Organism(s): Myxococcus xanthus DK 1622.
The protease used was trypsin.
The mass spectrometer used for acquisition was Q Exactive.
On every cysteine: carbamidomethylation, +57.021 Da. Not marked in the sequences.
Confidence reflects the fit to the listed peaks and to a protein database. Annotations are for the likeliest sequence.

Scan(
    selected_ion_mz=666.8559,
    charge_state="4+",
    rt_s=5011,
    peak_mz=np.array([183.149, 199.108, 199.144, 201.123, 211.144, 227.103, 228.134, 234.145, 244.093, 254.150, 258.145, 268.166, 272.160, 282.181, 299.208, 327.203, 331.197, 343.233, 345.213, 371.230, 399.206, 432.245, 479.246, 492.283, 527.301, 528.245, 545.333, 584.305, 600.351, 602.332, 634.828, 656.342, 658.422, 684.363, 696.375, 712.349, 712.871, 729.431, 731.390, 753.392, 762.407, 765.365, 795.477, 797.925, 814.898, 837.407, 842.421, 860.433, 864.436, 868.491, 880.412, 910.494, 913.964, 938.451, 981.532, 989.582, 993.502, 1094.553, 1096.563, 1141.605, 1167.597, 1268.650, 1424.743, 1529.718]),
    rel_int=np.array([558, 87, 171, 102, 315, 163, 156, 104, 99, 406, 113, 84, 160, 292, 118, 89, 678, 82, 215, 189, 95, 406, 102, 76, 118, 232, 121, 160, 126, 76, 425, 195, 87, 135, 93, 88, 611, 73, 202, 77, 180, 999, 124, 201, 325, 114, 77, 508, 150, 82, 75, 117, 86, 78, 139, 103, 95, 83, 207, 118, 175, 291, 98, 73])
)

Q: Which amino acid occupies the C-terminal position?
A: That is lysine (K).

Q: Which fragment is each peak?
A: y2 +SK = 234.145, y3 +P = 331.197, y4 +T = 432.245, y5 +I = 545.333, y7 +HI = 795.477, y8 +D = 910.494, y9 +A = 981.532, y10 +D = 1096.563, y11 +A = 1167.597, y11^2 = 584.305, y12 +T = 1268.650, y12^2 = 634.828, y13^2 +V = 684.363, y14 +G = 1424.743, y14^2 = 712.871, y15^2 +V = 762.407, y16^2 +A = 797.925, y18^3 +PI = 602.332, b6 = 600.351, b7 +M = 731.390, b8 +E = 860.433, b9^2 +P = 479.246, b11 +IA = 1141.605, b8-18 = 842.421, int PL-28 = 183.149, int TP = 199.108, int VT = 201.123, int PL = 211.144, int EP = 227.103, int AVG = 228.134, int VTA-18 = 254.150, int GVT = 258.145, int PLG = 268.166, int VTA = 272.160, int PIA = 282.181, int AVGV = 327.203, int PLGM = 399.206, int PLGME = 528.245

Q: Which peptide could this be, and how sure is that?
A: GFKPLGMEPIAVGVTADADHIITPSK (0.99)

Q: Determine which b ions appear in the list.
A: b6, b7, b8, b9 and b11.

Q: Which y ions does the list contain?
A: y2, y3, y4, y5, y7, y8, y9, y10, y11, y12, y13, y14, y15, y16 and y18.